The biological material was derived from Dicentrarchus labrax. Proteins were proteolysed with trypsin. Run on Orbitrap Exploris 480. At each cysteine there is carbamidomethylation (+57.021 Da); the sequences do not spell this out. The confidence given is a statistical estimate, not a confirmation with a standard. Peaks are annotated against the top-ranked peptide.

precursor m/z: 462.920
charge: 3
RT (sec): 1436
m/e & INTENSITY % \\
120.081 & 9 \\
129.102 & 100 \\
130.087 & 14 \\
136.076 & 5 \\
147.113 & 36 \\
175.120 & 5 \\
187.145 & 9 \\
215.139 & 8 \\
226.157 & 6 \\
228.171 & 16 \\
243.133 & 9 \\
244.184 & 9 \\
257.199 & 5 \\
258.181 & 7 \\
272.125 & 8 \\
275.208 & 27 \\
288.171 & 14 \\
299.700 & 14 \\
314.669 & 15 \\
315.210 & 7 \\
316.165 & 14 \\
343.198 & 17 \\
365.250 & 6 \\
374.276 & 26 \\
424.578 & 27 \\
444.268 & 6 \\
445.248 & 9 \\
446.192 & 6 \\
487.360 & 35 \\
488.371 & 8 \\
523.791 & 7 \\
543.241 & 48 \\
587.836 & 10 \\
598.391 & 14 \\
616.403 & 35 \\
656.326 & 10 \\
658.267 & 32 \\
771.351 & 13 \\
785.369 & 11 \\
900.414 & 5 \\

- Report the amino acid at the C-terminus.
  That is lysine (K).

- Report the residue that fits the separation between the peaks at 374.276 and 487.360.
  Taking the difference yields 113.084, in agreement with leucine or isoleucine (L/I), residue mass 113.084.

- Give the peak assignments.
  147.113: y1 +K
275.208: y2 +K
374.276: y3 +V
487.360: y4 +I
244.184: y4++
616.403: y5 +E
365.250: y6++ +I
523.791: y9++ +DSD
587.836: y10++ +K
424.578: y11+++ +P
543.241: b5
272.125: b5++
658.267: b6 +D
771.351: b7 +I
129.102: y1-H2O
130.087: y1-NH3
257.199: y2-H2O
258.181: y2-NH3
598.391: y5-H2O
299.700: y5-H2O++
215.139: IE-CO internal
226.157: PK internal
228.171: VK internal
243.133: IE internal
446.192: KDSD internal
656.326: PKDSDI internal

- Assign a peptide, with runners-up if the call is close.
  DPKDSDIEIVKK
Assignment confidence: secure